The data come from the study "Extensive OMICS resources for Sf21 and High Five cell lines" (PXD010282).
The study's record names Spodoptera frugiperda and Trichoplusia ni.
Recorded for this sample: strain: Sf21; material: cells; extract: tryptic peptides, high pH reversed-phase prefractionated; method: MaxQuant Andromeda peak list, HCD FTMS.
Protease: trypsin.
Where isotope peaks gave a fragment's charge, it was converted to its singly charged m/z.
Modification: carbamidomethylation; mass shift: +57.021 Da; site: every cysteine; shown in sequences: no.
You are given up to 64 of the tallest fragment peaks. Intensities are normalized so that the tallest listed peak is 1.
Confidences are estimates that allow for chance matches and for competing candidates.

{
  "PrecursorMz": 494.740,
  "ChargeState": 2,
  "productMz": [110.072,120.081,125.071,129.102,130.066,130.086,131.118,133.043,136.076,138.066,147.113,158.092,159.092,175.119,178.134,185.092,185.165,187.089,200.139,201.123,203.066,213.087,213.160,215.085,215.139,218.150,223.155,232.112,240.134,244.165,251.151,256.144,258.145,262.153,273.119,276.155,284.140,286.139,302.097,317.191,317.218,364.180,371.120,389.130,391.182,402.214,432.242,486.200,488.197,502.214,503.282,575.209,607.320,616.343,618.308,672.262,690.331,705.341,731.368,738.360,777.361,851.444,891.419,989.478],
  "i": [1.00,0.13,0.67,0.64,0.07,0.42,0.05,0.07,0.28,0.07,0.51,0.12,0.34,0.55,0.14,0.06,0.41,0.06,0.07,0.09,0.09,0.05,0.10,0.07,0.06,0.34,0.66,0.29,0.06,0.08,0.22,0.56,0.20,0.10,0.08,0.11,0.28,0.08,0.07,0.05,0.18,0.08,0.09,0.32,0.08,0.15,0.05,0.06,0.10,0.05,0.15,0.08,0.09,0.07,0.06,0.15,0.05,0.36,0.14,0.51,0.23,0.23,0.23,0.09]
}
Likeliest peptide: PWSDADVAK, probability 0.99
Monoisotopic mass: 987.4662 Da; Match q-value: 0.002; Organism: Spodoptera frugiperda
Explained peaks: 129.102 = y(1)-H2O, 130.086 = y(1)-NH3, 147.113 = y(1), 159.092 = imm. W, 200.139 = y(2)-H2O, 201.123 = y(2)-NH3, 218.150 = y(2), 256.144 = a(2), 284.140 = b(2), 286.139 = internal ADV, 302.097 = internal DAD, 317.218 = y(3), 389.130 = internal SDAD, 432.242 = y(4), 486.200 = b(4), 503.282 = y(5), 618.308 = y(6), 672.262 = b(6), 705.341 = y(7), 891.419 = y(8)